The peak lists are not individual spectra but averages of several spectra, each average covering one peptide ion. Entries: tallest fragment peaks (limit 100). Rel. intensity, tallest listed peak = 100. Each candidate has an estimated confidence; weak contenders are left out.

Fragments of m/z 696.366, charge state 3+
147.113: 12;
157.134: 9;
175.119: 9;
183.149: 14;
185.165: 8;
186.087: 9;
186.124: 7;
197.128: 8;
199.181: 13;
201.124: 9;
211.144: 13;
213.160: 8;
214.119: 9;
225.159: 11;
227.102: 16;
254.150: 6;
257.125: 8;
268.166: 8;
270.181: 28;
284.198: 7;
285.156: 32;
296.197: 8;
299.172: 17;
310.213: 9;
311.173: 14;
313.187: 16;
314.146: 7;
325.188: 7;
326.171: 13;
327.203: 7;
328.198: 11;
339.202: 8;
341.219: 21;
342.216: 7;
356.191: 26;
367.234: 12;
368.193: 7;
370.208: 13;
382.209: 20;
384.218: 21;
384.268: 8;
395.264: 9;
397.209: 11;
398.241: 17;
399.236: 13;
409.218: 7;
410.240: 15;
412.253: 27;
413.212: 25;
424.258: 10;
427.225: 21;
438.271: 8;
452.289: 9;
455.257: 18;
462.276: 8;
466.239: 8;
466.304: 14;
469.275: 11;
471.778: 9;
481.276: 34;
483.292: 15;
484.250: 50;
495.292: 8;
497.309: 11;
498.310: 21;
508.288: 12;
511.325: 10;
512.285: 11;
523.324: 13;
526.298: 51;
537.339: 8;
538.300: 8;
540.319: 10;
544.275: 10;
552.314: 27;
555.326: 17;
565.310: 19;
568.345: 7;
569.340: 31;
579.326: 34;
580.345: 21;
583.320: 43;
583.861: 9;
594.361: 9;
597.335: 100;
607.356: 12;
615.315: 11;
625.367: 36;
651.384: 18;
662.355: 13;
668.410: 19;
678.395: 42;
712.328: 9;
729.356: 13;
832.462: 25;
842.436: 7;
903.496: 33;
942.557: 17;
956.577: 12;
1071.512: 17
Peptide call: PEVAFANLNDIAGLAEAMLK - 90%
Monoisotopic mass: 2086.0769 Da | Protein's organism: Escherichia coli
Peak annotations: 147.113 (y1), 227.102 (b2), 326.171 (b3), 397.209 (b4), 462.276 (y4), 544.275 (b5), 615.315 (b6), 662.355 (y6), 712.328 (b7-NH3), 729.356 (b7), 832.462 (y8), 842.436 (b8), 903.496 (y9), 1071.512 (b10)

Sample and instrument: The sample derives from Escherichia coli. The technique used to fragment the peptides was HCD.